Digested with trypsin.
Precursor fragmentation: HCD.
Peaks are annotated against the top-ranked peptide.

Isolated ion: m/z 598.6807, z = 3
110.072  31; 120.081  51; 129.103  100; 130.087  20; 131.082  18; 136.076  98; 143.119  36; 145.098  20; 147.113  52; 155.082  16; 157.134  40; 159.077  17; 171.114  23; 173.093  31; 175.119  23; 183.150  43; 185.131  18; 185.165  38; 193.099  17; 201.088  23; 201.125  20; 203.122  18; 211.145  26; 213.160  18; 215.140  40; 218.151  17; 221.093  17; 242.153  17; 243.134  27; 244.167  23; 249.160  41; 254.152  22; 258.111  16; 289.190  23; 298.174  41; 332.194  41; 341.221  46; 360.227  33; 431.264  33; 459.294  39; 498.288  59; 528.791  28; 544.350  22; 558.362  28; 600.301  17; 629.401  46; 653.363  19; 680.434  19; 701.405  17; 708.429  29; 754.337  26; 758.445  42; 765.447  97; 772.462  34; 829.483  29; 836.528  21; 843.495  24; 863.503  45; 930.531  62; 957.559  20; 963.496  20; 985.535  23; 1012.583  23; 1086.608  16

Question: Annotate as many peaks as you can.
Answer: y1-18 at 129.103, b7 at 765.447, y9 at 930.531, b4 at 498.288, y1 at 147.113, y3 at 332.194, b5^2 at 298.174, y7 at 772.462, y4 at 431.264, b6 at 708.429, y8 at 843.495, y10-17 at 1012.583, y5 at 544.350, y1-17 at 130.087, a6 at 680.434, y11 at 1086.608

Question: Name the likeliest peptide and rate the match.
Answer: MRPIPIGVSADLLVGQK
Reliability: 99%

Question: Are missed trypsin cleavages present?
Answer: Count: 0.

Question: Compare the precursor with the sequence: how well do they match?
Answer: The m/z should be 598.6817 in theory, so the error is -1.7 ppm.

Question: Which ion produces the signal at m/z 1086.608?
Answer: The peak at m/z 1086.608 comes from y11, that is, the last 11 residues (GVSADLLVGQK), charge 1+.

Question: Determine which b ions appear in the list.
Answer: b4, b5, b6 and b7.